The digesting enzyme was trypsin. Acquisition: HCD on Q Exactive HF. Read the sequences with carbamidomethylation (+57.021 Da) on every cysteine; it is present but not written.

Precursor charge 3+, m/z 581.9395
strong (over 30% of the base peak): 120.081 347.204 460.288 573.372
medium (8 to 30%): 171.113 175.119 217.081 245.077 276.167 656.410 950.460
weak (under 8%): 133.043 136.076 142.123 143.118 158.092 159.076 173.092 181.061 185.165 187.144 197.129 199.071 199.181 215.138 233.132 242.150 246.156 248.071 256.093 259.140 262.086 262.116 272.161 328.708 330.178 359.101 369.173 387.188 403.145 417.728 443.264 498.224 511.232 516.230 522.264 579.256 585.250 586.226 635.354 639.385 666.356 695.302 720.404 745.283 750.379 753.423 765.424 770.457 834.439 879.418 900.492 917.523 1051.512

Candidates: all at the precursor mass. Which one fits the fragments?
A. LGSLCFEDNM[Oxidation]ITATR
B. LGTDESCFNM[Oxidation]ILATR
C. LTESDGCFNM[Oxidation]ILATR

B
Matching b and y ions: 4 for A, 11 for B and 9 for C.

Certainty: 99%
Peak annotations: [(460.288, "y4"), (347.204, "y3"), (573.372, "y5"), (120.081, "imm(F)"), (175.119, "y1"), (276.167, "y2"), (171.113, "b2"), (217.081, "int(TD)"), (245.077, "int(DE)"), (656.410, "y6-CH4SO"), (259.140, "y2-NH3"), (770.457, "y7-CH4SO"), (720.404, "y6"), (248.071, "int(SC)"), (516.230, "b5"), (262.086, "int(NM[Oxidation])"), (330.178, "y3-NH3"), (158.092, "y1-NH3"), (369.173, "b4-H2O"), (498.224, "b5-H2O"), (272.161, "b3"), (133.043, "imm(C(cam))"), (745.283, "b7-H2O"), (403.145, "int(GTDE)"), (199.071, "int(TD-H2O)"), (917.523, "y8-CH4SO"), (585.250, "b6-H2O"), (159.076, "int(GT)"), (387.188, "b4"), (143.118, "a2"), (173.092, "int(AT)"), (417.728, "y7^2+"), (443.264, "y4-NH3")]